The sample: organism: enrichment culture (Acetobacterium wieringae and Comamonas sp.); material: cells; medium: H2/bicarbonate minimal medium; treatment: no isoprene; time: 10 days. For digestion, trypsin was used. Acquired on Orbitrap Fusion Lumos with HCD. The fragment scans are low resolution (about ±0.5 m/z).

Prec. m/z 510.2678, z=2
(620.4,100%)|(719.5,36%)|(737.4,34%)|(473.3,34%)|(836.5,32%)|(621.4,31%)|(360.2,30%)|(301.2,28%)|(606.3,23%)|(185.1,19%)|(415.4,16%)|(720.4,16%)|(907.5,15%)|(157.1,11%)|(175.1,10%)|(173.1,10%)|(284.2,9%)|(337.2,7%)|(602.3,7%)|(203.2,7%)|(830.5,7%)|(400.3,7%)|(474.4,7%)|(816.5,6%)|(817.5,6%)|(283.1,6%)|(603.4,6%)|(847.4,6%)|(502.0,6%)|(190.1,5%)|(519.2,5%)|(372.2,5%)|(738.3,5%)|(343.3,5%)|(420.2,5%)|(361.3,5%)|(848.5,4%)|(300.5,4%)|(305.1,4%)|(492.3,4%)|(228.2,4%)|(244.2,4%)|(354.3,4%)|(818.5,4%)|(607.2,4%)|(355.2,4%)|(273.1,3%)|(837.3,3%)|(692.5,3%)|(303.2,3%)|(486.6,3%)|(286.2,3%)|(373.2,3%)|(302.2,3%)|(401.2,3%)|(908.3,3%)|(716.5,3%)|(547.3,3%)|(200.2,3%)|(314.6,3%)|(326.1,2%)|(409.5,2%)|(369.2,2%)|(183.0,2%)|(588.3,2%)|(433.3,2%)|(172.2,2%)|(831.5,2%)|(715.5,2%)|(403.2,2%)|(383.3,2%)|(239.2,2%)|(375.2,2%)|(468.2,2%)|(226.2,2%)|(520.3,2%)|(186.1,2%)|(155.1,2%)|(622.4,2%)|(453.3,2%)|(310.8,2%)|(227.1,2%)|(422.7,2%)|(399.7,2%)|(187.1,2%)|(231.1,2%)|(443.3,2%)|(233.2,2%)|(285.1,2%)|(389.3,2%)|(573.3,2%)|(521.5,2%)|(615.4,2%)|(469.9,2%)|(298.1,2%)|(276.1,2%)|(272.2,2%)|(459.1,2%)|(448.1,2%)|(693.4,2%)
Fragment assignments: 175.1 is y_1+, 303.2 is y_2+, 360.2 is y_3+, 473.3 is y_4+, 620.4 is y_5+, 719.5 is y_6+, 847.4 is y_7+, 173.1 is b_2+, 301.2 is b_3+, 400.3 is b_4+, 547.3 is b_5+, 157.1 is y_1-H2O+, 286.2 is y_2-NH3+, 830.5 is y_7-NH3+, 283.1 is b_3-H2O+, 284.2 is b_3-NH3+, 383.3 is b_4-NH3+, 273.1 is a_3+, 361.3 is y_3+ iso1, 474.4 is y_4+ iso1, 621.4 is y_5+ iso1, 720.4 is y_6+ iso1, 831.5 is y_7-NH3+ iso1
Call: GDQVFLGQR
Match probability: 0.99
Alternative assignments: none
Modifications: none
Chemical formula: C44H70N14O14
Calculated mass: 1018.5196 Da
Error: +1.4 ppm
Backbone bonds with an ion: 7 of 8
Precursor neutral mass: 1018.521 Da